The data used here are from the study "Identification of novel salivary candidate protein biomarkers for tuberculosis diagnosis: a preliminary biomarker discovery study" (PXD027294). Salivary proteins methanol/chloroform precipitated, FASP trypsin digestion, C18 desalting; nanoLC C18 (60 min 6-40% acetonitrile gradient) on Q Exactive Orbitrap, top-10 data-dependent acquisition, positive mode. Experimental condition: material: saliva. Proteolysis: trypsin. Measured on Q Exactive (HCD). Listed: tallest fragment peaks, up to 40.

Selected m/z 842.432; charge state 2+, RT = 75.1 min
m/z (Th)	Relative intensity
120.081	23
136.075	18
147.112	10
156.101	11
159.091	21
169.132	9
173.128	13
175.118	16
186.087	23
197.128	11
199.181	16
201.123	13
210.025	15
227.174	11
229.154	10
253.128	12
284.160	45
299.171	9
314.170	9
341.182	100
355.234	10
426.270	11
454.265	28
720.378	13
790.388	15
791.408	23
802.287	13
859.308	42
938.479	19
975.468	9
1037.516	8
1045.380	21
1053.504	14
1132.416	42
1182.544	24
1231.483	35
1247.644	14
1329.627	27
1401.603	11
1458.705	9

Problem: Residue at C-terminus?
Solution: Arginine, symbol R.

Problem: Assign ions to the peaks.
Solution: y1 +R (175.118), y6 (720.378), y7 +A (791.408), y8 +F (938.479), y9 +D (1053.504), y10 +E (1182.544), y11 +F (1329.627), b2 +LI (227.174), b3 +Q (355.234), a2 (199.181), immonium F (120.081)

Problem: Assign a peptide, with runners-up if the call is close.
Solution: {"LIQFEDFANVNAFR": 0.99}

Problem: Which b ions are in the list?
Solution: b2 and b3.

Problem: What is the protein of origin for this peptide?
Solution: NADP-dependent malic enzyme (ME1, P48163), residues 241 to 254.